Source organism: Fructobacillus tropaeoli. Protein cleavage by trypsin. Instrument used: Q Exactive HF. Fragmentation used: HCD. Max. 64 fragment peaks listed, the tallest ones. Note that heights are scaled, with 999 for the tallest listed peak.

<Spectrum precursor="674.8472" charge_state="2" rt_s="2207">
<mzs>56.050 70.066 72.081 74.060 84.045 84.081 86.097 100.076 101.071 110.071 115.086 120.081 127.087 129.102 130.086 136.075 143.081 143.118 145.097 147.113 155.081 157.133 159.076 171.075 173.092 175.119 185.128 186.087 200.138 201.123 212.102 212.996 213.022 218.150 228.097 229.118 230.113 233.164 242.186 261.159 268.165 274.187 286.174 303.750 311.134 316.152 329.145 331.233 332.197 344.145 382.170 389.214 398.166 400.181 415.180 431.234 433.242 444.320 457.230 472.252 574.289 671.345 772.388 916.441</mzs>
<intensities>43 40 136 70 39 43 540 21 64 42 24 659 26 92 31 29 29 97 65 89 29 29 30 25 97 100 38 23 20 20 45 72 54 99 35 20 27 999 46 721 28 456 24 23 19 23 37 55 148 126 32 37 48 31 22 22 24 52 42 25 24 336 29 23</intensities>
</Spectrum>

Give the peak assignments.
  175.119 y1 +R
  274.187 y2 +V
  389.214 y3 +D
  574.289 y5 +GQ
  671.345 y6 +P
  772.388 y7 +T
  916.441 y9 +GS
  261.159 b2 +FL
  332.197 b3 +A
  433.242 b4 +T
  472.252 b5-H2O
  233.164 a2
  127.087 internal PG-CO
  145.097 internal AT-CO
  155.081 internal PG
  157.133 internal LA-CO
  159.076 internal TG
  173.092 internal AT
  185.128 internal LA
  186.087 internal GQ
  212.102 internal ATG-H2O
  230.113 internal ATG
  268.165 internal LAT-H2O
  286.174 internal LAT
  398.166 internal PGQD
  400.181 internal GQDV
  70.066 Imm-P
  72.081 Imm-V
  74.060 Imm-T
  84.045 Imm-Q-NH3
  86.097 Imm-L/I
  101.071 Imm-Q
  120.081 Imm-F

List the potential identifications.
FLATGSTPGQDVR
How sure: secure
Other contenders: none

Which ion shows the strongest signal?
The peak at m/z 233.164 comes from a2, that is, the first 2 residues (FL), charge 1+, minus CO.